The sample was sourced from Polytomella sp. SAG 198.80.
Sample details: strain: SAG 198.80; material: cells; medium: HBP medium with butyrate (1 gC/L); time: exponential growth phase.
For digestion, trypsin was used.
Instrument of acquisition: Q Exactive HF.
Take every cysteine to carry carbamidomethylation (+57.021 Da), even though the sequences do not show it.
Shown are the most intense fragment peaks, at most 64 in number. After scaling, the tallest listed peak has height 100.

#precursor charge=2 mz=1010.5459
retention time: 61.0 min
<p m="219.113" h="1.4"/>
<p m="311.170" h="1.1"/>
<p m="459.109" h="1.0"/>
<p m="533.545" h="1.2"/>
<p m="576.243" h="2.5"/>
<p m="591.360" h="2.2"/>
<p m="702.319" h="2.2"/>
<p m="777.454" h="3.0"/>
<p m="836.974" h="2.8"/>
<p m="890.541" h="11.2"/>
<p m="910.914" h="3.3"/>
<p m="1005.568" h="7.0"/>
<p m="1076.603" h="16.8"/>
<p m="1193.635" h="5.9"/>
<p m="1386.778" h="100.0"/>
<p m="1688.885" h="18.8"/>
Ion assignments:
591.360,y5
777.454,y7 +SV
890.541,y8 +L
1005.568,y9 +D
1076.603,y10 +A
1386.778,y13 +PNV
1688.885,y17
219.113,b2 +AF
311.170,PNV internal
Matches: {"AFLGGSTPNVADLSVFGVLR": "high, 90%"}
Mods: none | Formula: C92H146N24O27 | Intensity explained: 89% | Bonds covered: 8 of 19 | Protein match: Prostaglandin E synthase 2 (PPAR00522_LOCUS386, A0A7S0Y748) | Order not shown by the fragments: A1-F2, G4-T7, P8-V10, S14-V15, F16-R20